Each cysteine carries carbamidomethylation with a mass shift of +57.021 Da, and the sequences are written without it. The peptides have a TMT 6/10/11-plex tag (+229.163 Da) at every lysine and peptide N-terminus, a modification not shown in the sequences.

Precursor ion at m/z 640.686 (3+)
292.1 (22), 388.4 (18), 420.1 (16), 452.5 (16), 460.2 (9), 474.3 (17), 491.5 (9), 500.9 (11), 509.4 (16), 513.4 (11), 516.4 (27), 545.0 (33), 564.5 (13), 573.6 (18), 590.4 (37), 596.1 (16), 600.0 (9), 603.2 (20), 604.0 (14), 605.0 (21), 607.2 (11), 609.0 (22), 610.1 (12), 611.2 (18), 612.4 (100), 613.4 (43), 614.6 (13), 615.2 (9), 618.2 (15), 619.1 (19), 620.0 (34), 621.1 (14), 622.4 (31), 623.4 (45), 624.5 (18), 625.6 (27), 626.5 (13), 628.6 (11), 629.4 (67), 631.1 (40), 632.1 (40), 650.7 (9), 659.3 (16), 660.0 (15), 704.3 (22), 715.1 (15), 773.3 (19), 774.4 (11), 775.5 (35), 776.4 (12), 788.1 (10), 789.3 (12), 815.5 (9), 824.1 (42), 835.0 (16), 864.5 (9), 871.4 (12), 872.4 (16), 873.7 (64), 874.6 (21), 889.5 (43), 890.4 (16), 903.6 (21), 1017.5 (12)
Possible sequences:
  AVLVYQQGQTEEAVR - high, 99%
Calculated mass: 1919.0315 Da | Matched intensity: 42% | Backbone bonds with an ion: 11 of 14 | Measured neutral mass: 1919.036 Da | Residues whose order the peaks leave open: A1-L3, E12-A13
Ion assignments:
| m/z | ion |
|---|---|
| 474.3 | y4 |
| 603.2 | y5 |
| 704.3 | y6 |
| 889.5 | y8 |
| 1017.5 | y9 |
| 509.4 | y9 2+ |
| 513.4 | b3 |
| 612.4 | b4 |
| 775.5 | b5 |
| 903.6 | b6 |
| 516.4 | b7 2+ |
| 545.0 | b8 2+ |
| 609.0 | b9 2+ |
| 824.1 | b13 2+ |
| 873.7 | b14 2+ |
| 872.4 | y8-NH3 |
| 600.0 | b9-H2O 2+ |
| 715.1 | b11-H2O 2+ |
| 613.4 | b4 M+1 |
| 776.4 | b5 M+1 |
| 890.4 | y8 M+1 |

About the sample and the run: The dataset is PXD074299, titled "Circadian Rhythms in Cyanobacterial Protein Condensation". Sample: Synechococcus elongatus PCC 7942 = FACHB-805. Experimental condition: strain: PCC 7942; time: dawn; extract: insoluble pellet fraction. The protease here was trypsin. Acquired on Orbitrap Fusion Lumos with CID. Fragments were measured at unit resolution, so match them within 0.5 m/z.